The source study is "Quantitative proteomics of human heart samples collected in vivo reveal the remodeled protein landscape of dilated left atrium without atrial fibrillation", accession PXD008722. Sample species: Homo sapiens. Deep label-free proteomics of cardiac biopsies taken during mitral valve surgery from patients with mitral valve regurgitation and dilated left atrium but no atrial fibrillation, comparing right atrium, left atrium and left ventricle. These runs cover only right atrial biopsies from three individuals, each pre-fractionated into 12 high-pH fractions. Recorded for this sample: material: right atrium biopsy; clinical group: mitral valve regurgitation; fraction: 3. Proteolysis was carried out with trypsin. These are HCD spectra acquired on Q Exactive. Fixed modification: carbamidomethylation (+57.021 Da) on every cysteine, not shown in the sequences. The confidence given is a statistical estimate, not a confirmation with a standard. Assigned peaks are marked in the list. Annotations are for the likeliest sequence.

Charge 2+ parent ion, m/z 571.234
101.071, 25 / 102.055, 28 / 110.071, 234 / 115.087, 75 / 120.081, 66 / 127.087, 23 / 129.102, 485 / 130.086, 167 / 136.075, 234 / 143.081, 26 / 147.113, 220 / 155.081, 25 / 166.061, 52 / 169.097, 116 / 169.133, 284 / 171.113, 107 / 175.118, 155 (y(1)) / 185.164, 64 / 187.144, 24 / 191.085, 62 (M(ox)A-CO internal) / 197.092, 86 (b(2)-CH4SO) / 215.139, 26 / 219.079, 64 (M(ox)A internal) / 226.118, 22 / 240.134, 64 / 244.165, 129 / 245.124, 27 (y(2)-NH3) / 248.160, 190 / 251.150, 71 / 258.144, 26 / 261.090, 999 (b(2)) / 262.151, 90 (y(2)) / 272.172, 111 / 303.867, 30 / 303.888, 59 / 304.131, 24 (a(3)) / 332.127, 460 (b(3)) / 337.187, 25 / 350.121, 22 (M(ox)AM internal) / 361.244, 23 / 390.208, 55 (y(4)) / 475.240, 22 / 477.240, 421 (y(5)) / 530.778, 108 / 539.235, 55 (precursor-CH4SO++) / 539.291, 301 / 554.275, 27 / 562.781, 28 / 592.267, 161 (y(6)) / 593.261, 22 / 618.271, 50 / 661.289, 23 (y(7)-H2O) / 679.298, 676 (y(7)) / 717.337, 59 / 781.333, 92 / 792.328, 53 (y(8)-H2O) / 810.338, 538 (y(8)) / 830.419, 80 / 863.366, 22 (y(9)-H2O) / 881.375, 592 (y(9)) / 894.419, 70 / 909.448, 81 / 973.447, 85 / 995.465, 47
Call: (ac)-AM(ox)AMSDSGASR
Conf.: almost certain
Other contenders: n/a
PTMs: acetylation on the N-terminus and oxidation on M2 | Elemental formula: C42H72N14O19S2 | Calculated monoisotopic mass: 1140.4540 Da | Explained intensity: 53% | Bond coverage: 8 of 10 | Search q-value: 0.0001 | Protein match: Exocyst complex component 8 (EXOC8, Q8IYI6) | Taxon: Homo sapiens | Residues the ladder does not order: A1-M2, G8-A9